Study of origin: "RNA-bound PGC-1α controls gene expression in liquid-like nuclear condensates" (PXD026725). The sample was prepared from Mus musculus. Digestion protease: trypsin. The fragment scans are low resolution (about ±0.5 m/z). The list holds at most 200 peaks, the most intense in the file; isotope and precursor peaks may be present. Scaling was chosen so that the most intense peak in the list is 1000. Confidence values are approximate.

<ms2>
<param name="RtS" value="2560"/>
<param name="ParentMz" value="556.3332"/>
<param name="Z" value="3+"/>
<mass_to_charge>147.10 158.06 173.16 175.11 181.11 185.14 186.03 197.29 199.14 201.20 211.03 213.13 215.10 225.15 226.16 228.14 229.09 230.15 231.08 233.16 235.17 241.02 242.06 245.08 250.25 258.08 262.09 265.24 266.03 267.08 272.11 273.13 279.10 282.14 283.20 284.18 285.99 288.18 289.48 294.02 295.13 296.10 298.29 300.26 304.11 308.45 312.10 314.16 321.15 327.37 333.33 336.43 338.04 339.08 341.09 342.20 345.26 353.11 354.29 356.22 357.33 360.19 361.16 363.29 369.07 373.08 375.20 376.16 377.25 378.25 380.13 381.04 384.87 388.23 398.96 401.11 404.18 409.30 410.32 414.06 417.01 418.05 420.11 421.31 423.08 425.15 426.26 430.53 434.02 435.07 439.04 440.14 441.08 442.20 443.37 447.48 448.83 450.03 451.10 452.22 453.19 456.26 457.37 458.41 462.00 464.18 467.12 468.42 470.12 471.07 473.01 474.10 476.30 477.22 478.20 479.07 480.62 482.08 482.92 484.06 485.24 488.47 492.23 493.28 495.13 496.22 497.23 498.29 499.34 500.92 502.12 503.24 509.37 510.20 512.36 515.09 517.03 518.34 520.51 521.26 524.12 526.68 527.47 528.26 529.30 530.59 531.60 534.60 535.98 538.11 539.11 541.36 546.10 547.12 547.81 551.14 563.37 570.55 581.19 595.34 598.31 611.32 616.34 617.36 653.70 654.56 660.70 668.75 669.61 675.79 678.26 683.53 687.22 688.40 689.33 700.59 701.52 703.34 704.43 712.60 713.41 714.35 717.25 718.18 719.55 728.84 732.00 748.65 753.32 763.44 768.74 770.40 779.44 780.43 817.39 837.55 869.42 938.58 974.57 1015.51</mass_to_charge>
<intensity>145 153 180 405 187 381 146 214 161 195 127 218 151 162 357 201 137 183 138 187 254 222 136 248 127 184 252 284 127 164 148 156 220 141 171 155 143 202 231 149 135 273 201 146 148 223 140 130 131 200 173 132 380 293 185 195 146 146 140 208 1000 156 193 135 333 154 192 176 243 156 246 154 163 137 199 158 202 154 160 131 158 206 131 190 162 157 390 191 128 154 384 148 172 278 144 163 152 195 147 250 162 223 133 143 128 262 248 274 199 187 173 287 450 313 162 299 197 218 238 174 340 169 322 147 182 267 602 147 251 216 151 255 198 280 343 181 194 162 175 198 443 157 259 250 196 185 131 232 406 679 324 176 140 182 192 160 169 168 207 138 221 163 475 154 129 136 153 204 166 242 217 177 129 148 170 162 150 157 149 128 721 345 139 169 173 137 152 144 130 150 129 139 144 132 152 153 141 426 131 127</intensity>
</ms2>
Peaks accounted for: y1 +R 175.11, y7 713.41, y7(2+) 357.33, y9 +PK 938.58, y14(2+) 719.55, b2 +KT 230.15, b6-H2O or y6-H2O 598.31, y6 or b6 616.34, y7 13C 714.35
Candidates, best first:
1) KTSVISLPKPPTTAAR [near certain]
Modified residues: none
Chemical formula: C74H131N21O22
Error: +0.0 ppm
Explained intensity: 10%
Source protein: ATPase MORC2A (Morc2a, Q69ZX6)